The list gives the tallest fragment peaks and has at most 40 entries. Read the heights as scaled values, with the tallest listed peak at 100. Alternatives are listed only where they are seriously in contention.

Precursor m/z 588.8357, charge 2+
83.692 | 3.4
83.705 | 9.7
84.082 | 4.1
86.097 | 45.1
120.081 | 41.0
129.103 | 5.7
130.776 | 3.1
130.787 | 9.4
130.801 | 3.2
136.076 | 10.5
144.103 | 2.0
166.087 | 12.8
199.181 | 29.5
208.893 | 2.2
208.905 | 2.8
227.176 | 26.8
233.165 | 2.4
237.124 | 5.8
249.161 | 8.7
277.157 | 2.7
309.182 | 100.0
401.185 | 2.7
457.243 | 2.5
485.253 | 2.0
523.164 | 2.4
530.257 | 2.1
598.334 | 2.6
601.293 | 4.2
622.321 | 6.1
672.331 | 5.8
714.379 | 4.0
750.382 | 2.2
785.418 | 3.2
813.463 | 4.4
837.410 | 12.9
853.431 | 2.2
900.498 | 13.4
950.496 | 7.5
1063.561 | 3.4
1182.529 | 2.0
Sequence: ILISQGKEAAF
Estimated confidence: very high
Modified residues: none; Formula: C54H89N13O16; Calculated monoisotopic mass: 1175.6550 Da; Share of listed intensity explained: 47%; Cleavages seen: 6 of 10; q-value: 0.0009; Protein's organism: Homo sapiens; Precursor neutral mass: 1175.657 Da; Order taken from the database: G6-A9
Marked peaks: 84.082 = K-NH3 immonium; 86.097 = L/I immonium; 120.081 = F immonium; 166.087 = y1; 199.181 = a2; 227.176 = b2; 237.124 = y2; 622.321 = y6; 750.382 = y7; 837.410 = y8; 950.496 = y9

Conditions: Organism of origin: Homo sapiens. Data were acquired on peptides that had not been treated with a protease. Mass spectrometer used: Q Exactive HF.